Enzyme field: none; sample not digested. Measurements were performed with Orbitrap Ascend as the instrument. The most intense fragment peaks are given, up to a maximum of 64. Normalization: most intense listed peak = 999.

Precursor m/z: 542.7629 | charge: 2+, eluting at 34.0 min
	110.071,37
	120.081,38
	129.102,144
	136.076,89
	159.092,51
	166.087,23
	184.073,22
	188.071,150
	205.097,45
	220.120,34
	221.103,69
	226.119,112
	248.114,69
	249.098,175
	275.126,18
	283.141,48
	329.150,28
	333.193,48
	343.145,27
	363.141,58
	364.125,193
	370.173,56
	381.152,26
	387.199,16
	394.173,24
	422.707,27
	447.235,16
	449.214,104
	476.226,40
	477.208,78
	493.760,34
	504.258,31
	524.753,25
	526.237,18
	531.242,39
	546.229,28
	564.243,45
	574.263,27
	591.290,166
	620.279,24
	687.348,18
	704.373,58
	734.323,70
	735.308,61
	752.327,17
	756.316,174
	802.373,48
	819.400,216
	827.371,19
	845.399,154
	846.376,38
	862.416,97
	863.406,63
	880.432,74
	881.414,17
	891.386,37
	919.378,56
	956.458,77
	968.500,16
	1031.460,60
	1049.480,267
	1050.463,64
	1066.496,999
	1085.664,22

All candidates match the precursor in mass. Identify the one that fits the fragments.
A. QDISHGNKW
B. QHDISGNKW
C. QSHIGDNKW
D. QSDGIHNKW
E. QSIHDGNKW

QHDISGNKW, labeled B. Count of matched b and y ions: 7 for A, 11 for B, 6 for C, 6 for D and 7 for E.

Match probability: 99%
Annotated peaks:
110.07 imm H
159.09 imm W
205.10 y1
248.11 b2-H2O
249.10 b2-NH3
333.19 y2
363.14 b3-H2O
364.13 b3-NH3
381.15 b3
387.20 internal SGNK
447.24 y3
476.23 b4-H2O
477.21 b4-NH3
504.26 y4
564.24 b5-NH3
574.26 y5-NH3
591.29 y5
620.28 b6-H2O
687.35 y6-NH3
704.37 y6
734.32 b7-H2O
735.31 b7-NH3
752.33 b7
802.37 y7-NH3
819.40 y7
862.42 b8-H2O
863.41 b8-NH3
880.43 b8
956.46 y8